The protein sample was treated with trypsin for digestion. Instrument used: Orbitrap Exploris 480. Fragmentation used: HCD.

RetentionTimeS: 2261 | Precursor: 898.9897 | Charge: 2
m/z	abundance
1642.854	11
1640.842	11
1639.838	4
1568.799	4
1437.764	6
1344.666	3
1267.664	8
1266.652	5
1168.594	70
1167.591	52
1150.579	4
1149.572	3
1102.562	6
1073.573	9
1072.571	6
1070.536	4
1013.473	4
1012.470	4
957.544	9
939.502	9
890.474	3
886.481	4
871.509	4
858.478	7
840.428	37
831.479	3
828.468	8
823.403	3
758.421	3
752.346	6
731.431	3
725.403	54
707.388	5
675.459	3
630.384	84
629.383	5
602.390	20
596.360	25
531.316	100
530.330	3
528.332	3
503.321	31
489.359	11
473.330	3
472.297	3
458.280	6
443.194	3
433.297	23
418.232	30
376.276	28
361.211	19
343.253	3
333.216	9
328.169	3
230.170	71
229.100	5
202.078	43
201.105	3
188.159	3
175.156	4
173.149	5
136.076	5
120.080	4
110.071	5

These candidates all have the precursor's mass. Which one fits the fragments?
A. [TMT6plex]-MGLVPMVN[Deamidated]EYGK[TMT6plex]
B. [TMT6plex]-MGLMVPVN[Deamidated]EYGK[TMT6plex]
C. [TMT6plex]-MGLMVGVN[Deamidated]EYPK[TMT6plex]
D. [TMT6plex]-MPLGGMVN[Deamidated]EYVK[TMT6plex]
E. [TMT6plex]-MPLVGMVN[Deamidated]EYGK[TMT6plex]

A fits best. Matched b and y ions stand at 16 for A, 13 for B, 6 for C, 2 for D and 11 for E.

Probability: 99%
Peak identities:
- 136.076: Imm-Y
- 201.105: int(PM-CO)
- 229.100: int(PM)
- 230.170: whole tag
- 328.169: int(VPM)
- 333.216: a(1)
- 361.211: b(1)
- 376.276: y(1)
- 418.232: b(2)
- 433.297: y(2)
- 443.194: int(PMVN[Deamidated])
- 503.321: a(3)
- 531.316: b(3)
- 596.360: y(3)
- 602.390: a(4)
- 630.384: b(4)
- 707.388: y(4)-H2O
- 725.403: y(4)
- 823.403: y(5)-NH3
- 840.428: y(5)
- 858.478: b(6)
- 890.474: prec-NH3 2+
- 939.502: y(6)
- 957.544: b(7)
- 1070.536: y(7)
- 1072.571: b(8)
- 1149.572: y(8)-H2O
- 1167.591: y(8)
- 1168.594: y(8) iso1
- 1266.652: y(9)